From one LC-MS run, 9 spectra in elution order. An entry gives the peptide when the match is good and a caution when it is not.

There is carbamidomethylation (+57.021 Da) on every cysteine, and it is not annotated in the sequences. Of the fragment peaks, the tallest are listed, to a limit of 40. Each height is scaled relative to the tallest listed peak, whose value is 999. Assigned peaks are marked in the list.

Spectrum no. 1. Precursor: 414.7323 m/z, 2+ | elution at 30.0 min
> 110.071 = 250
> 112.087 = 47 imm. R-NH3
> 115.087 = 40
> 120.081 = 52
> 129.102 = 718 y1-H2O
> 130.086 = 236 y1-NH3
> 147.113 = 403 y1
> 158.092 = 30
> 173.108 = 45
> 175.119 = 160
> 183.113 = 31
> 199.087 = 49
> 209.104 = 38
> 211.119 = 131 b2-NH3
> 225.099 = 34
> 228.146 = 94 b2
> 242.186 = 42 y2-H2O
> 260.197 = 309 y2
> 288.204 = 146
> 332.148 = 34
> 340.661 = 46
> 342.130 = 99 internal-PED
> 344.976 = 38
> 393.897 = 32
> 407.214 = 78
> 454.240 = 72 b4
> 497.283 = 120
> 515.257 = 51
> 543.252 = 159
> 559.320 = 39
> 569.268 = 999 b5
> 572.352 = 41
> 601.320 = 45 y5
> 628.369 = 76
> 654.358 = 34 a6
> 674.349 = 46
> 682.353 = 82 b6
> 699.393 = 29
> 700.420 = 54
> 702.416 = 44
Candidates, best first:
- ARPEDLK (moderate)

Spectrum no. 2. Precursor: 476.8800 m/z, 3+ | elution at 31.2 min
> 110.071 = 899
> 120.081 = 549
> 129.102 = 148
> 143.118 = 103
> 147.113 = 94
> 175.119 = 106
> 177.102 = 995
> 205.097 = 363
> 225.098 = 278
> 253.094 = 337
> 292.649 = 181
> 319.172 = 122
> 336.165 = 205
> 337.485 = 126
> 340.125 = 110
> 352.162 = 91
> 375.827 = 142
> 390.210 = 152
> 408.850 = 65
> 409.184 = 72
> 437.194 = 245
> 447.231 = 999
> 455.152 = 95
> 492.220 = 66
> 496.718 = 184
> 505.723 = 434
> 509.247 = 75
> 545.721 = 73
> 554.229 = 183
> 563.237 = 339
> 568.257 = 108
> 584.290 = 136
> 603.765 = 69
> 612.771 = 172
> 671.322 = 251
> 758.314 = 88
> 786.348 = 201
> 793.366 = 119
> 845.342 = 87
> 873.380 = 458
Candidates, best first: unknown

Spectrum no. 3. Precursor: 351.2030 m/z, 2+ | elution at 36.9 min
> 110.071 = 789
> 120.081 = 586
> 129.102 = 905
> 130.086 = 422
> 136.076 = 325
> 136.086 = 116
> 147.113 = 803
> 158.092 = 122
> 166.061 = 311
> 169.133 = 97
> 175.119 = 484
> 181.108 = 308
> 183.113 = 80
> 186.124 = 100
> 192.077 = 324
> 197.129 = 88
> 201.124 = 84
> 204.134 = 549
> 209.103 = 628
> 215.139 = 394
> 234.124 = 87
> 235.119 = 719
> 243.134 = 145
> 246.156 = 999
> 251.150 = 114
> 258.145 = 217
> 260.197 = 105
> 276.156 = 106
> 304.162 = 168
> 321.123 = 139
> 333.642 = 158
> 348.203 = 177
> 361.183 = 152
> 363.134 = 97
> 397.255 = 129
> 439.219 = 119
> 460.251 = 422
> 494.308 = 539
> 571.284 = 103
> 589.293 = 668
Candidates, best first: no peptide assigned

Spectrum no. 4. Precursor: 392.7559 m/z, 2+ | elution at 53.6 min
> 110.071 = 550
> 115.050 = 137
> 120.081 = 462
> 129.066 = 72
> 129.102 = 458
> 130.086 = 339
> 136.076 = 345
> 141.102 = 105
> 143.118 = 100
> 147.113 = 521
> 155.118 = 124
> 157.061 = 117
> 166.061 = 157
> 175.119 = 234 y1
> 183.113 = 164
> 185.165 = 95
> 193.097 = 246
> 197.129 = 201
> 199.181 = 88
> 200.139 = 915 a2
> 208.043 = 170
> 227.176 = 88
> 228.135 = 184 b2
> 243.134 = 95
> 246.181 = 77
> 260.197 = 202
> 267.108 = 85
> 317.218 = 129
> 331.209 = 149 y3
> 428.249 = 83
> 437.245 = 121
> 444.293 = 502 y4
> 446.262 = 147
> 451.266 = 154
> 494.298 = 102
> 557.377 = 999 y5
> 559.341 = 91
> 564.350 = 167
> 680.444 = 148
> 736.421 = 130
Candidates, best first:
- NIILVGR (low)

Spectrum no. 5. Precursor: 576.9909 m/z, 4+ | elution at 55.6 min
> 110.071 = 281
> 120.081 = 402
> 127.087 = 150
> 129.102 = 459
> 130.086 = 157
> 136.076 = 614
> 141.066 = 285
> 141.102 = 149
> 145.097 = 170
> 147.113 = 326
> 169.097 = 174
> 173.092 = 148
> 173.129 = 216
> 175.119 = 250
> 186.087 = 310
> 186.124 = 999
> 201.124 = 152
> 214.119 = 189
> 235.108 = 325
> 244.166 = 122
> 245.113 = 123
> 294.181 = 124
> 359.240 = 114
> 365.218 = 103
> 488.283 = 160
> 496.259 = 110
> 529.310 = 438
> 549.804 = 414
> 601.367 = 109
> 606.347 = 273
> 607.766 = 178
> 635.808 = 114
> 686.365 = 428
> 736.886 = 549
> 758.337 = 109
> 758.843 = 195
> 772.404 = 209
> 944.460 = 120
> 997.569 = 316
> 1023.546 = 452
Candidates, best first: not identified

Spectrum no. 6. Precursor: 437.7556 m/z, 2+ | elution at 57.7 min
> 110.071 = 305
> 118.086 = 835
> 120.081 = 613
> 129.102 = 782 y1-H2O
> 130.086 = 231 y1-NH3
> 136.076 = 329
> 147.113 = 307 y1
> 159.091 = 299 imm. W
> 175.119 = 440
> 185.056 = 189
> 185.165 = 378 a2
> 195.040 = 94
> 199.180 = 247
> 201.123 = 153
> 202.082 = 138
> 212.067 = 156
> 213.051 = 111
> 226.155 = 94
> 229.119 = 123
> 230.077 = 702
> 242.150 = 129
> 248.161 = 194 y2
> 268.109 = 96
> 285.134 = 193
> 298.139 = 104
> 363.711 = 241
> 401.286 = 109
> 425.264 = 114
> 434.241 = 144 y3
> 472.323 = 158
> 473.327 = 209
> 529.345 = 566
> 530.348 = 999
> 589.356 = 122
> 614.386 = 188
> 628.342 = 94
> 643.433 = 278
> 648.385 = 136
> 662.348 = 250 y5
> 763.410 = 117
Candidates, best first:
- VIDIWTK (moderate)

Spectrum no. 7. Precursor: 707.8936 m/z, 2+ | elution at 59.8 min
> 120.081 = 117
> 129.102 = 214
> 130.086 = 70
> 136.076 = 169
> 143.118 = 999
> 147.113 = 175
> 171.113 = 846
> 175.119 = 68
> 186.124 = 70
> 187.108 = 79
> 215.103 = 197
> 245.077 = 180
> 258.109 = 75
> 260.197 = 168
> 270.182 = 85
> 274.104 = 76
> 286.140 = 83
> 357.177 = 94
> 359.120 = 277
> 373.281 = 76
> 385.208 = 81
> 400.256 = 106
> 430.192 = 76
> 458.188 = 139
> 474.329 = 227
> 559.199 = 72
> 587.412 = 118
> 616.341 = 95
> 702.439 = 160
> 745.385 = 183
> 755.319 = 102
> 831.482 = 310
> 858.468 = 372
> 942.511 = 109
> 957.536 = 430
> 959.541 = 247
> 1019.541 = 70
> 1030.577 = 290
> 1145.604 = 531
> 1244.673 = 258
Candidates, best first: none found

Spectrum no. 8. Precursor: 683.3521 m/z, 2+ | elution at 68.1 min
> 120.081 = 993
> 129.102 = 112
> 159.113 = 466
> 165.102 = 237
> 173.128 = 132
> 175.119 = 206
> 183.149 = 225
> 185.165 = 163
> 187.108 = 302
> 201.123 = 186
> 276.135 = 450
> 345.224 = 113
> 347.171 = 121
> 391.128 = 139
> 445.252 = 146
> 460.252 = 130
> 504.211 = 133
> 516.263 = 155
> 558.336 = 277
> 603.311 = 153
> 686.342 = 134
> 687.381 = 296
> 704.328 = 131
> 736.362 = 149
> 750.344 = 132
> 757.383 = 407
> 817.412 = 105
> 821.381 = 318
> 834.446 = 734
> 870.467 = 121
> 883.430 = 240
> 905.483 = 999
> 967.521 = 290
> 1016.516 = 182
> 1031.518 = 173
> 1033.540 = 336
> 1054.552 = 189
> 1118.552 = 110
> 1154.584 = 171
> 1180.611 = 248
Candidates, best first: unassigned
A peptide near this m/z would explain some peaks: VTITCEIISPIAM[+15.9949]EEGLR (3+), giving y1 175.119, b2 201.123, y3 345.224, y5 603.311, b6 704.328, y6 750.344, b7 817.412, y7 821.381, y9 1031.518, y10 1118.552

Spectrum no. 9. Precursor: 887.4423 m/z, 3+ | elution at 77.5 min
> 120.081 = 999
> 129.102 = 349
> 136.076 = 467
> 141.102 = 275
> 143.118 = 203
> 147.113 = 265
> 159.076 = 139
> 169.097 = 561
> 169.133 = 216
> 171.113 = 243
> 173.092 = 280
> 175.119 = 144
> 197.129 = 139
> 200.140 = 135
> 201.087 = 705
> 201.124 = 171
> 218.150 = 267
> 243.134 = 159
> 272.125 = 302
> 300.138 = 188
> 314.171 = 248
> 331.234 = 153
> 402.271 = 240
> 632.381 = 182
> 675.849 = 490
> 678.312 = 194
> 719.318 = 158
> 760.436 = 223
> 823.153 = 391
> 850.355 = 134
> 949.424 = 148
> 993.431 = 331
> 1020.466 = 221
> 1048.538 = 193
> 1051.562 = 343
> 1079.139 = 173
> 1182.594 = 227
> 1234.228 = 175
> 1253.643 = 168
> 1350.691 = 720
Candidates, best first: no confident match

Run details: Digestion enzyme: trypsin. Fragmentation was carried out by HCD, with Orbitrap Exploris 480 as the instrument.